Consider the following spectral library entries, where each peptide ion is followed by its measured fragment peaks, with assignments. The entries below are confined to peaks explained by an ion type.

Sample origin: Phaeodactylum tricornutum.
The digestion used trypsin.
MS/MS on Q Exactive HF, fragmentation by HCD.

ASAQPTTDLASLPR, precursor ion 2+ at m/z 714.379
> (101.071, 163) <immonium Q>
> (131.081, 106) <a2>
> (141.066, 60) <b2-H2O>
> (159.076, 242) <b2>
> (171.113, 66) <int. PT-CO>
> (175.119, 118) <y1>
> (181.097, 37) <int. PT-H2O>
> (183.148, 73) <int. LP-CO>
> (199.108, 46) <int. PT>
> (200.103, 208) <int. AQ>
> (211.145, 19) <int. LP>
> (212.103, 302) <b3-H2O>
> (230.114, 48) <b3>
> (255.145, 58) <y2-NH3>
> (272.172, 126) <y2>
> (287.135, 51) <int. SAQ>
> (358.168, 52) <b4>
> (385.256, 42) <y3>
> (415.181, 46) <int. PTTD>
> (472.289, 101) <y4>
> (535.795, 39) <y10++>
> (543.325, 121) <y5>
> (590.822, 68) <y11-H2O++>
> (656.409, 225) <y6>
> (771.436, 100) <y7>
> (872.485, 124) <y8>
> (973.533, 121) <y9>
> (1052.568, 58) <y10-H2O>
> (1070.583, 999) <y10>
> (1181.615, 42) <y11-NH3>
Confidence in the match: confident

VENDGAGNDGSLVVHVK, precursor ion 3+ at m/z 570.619
> (102.055, 321) <immonium E>
> (110.072, 664) <immonium H>
> (129.102, 999) <y1-H2O>
> (130.086, 678) <y1-NH3>
> (147.112, 988) <y1>
> (201.123, 861) <a2>
> (229.117, 436) <b2>
> (240.133, 95) <int. GSL-H2O>
> (246.181, 222) <y2>
> (258.144, 522) <int. GSL>
> (287.096, 167) <int. NDG>
> (336.201, 345) <int. VVH>
> (383.238, 522) <y3>
> (482.306, 270) <y4>
> (581.372, 288) <y5>
> (838.510, 210) <y8>
> (953.537, 92) <y9>
Confidence in the match: confident

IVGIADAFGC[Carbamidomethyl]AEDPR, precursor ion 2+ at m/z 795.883
> (102.056, 34) <immonium E>
> (120.081, 176) <immonium F>
> (133.043, 29) <immonium C(cam)>
> (143.118, 103) <int. GI-CO>
> (158.093, 41) <y1-NH3>
> (171.113, 87) <int. GI>
> (175.119, 255) <y1>
> (185.092, 54) <int. DP-CO>
> (185.165, 220) <a2>
> (213.087, 32) <int. DP>
> (213.159, 117) <b2>
> (270.182, 209) <b3>
> (272.171, 999) <y2>
> (300.155, 28) <int. IAD>
> (341.220, 36) <int. VGIA>
> (370.174, 33) <y3-NH3>
> (951.403, 29) <y8>
> (1022.442, 34) <y9>
> (1208.501, 45) <y11>
Confidence in the match: confident